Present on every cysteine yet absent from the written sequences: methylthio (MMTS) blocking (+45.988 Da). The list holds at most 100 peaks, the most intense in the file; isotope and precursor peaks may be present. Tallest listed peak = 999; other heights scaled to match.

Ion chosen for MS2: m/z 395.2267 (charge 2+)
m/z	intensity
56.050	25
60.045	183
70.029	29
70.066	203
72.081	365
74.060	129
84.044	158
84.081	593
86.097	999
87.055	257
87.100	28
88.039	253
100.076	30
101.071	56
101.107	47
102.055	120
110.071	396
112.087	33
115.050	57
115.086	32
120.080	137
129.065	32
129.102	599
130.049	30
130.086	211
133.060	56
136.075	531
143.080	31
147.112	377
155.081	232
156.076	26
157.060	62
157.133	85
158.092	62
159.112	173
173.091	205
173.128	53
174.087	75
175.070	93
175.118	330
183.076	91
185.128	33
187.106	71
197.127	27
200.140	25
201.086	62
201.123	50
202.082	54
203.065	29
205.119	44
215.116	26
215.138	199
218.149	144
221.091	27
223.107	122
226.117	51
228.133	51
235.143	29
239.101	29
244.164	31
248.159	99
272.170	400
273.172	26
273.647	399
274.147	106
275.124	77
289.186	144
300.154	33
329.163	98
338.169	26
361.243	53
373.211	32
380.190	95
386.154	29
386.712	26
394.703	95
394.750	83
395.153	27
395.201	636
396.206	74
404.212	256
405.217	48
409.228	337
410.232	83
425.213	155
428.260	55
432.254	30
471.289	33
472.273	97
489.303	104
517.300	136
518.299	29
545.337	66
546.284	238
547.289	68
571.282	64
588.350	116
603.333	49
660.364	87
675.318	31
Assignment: NSVQITK
Confidence in the match: high, 95%
Could also be: none
Formula: C33H60N10O12
Calculated monoisotopic mass: 788.4392 Da
Precursor error: -0.5 ppm
Intensity explained: 34%
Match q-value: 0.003
Organism: Saccharomyces cerevisiae
Stretches of unproven order: N1-S2
Labelled peaks: S immonium (60.045), V immonium (72.081), T immonium (74.060), Q-NH3 immonium (84.044), K-NH3 immonium (84.081), L/I immonium (86.097), a1 (87.055), L/I immonium isotope (87.100), Q immonium (101.071), K immonium (101.107), y1-H2O (129.102), y1-NH3 (130.086), y1 (147.112), a2 (174.087), b2 (202.082), y2 (248.159), y3 (361.243), precursor-NH3++ (386.712), y4-H2O (471.289), y4-NH3 (472.273), y4 (489.303)

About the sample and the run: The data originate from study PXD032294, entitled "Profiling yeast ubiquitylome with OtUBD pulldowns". This sample is of Saccharomyces cerevisiae origin. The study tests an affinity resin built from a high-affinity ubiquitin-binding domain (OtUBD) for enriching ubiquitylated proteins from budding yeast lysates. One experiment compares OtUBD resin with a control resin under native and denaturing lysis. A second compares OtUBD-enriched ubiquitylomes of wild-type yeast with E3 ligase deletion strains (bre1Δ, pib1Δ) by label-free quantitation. Sample conditions: material: whole cell lysate, affinity pulldown eluate; medium: YPD; time: mid-exponential phase. Proteins were digested with trypsin. MS instrument: Q Exactive.